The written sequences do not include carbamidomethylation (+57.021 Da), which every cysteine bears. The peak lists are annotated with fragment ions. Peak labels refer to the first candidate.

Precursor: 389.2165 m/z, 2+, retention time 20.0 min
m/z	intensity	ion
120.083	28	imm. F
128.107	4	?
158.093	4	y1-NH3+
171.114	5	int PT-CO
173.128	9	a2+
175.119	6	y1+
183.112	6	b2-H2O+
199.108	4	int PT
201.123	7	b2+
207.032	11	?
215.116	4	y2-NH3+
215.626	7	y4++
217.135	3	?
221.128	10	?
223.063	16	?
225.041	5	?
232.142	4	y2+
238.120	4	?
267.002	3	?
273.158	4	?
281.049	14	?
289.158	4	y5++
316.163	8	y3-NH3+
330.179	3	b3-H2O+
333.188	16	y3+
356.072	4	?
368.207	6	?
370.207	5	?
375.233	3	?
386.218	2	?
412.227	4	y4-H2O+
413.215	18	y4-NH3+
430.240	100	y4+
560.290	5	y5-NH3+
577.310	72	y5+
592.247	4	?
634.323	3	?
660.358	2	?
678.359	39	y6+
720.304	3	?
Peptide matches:
1. VTFPTGR | almost certain, 99%
Chemical formula: C35H56N10O10
Calculated monoisotopic mass: 776.4181 Da
Share of listed intensity explained: 77%
Bond coverage: 6 of 6
Source protein: Phospholipase B-like (PLBD2, G1STY4)
Location: 115-121
Taxon: Oryctolagus cuniculus
Neutral mass: 776.418 Da
Residues the ladder does not order: none

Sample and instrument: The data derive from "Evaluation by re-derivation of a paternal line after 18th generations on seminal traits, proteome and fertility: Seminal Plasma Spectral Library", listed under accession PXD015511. The sample analysed here came from Oryctolagus cuniculus. The study asks whether 18 generations of selection for daily weight gain in a paternal rabbit line changed semen traits, the seminal plasma and sperm proteome, and fertility, by comparing two groups re-derived from vitrified embryos. These runs form a spectral library: a pool of seminal plasma from both groups, split into gel slices and run in data-dependent mode to support later SWATH quantification. Experimental condition: strain: paternal line R; material: seminal plasma; extract: 1D SDS-PAGE gel slices, in-gel trypsin digest. The digest was prepared with trypsin. Acquired on TripleTOF 5600.